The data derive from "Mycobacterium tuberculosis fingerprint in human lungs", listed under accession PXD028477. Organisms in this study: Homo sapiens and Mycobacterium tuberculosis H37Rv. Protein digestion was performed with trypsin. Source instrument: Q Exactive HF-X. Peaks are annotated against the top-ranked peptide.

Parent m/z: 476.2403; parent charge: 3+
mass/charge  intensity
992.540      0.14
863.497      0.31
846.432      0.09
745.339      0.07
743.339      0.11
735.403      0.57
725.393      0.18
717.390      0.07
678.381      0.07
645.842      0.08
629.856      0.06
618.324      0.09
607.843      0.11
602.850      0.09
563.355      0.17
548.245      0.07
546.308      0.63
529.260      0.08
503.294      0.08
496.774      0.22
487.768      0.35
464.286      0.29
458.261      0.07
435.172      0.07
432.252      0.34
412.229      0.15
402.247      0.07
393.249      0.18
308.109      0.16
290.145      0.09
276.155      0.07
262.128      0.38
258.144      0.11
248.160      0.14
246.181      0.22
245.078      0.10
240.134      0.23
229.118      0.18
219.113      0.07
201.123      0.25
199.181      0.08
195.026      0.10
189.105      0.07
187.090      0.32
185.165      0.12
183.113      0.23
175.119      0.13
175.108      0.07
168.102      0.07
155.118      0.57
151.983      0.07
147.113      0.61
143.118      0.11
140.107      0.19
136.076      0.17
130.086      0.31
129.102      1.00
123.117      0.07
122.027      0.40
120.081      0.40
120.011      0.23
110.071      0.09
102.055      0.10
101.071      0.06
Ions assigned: 147.113 y1 | 246.181 y2 | 393.249 y3 | 464.286 y4 | 563.355 y5 | 678.381 y6 | 735.403 y7 | 863.497 y8 | 432.252 y8 2+ | 992.540 y9 | 496.774 y9 2+ | 546.308 y10 2+ | 602.850 y11 2+ | 435.172 b3 | 129.102 y1-H2O | 130.086 y1-NH3 | 717.390 y7-H2O | 487.768 y9-H2O 2+ | 195.026 a1 | 308.109 a2 | 201.123 internal-VE-CO | 219.113 internal-AF | 229.118 internal-VE | 240.134 internal-EK-H2O | 258.144 internal-EK | 102.055 imm. E | 120.081 imm. F
First choice: C(cys)LVEKGDVAFVK (0.90)
Modified residues: cysteinylation on C1
Elemental formula: C62H103N15O19S2
Mass error: -0.4 ppm
Intensity explained: 59%
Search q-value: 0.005